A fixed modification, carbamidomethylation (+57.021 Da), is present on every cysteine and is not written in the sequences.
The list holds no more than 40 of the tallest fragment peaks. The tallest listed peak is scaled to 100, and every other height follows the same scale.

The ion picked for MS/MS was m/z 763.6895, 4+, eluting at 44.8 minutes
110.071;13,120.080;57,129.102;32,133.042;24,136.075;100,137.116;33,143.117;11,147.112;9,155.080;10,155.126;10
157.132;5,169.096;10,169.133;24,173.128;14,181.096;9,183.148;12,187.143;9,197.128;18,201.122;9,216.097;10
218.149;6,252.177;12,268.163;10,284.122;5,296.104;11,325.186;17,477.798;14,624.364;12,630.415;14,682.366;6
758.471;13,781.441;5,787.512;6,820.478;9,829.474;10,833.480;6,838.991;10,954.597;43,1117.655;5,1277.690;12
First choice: FKKITYPLGLATLGATVCYPVQSVIIAK - fairly high
Modified residues: only the fixed ones; Elemental formula: C144H235N33O37S; Theoretical neutral mass: 3050.7242 Da; Explained intensity: 68%; Backbone bonds with an ion: 7 of 27
Peaks accounted for: 120.080 is imm. F, 129.102 is y1-H2O, 133.042 is imm. C(cam), 136.075 is imm. Y, 147.112 is y1, 169.133 is internal PV-CO, 197.128 is internal PV, 201.122 is y2-NH3, 216.097 is internal QS, 218.149 is y2, 268.163 is internal PLG, 325.186 is internal PVQ, 477.798 is y9^2, 624.364 is internal PVQSVI, 630.415 is y6, 758.471 is y7, 829.474 is b16-H2O^2, 954.597 is y9, 1117.655 is y10, 1277.690 is y11

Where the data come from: Sample origin: Homo sapiens. Fragmentation was done with HCD.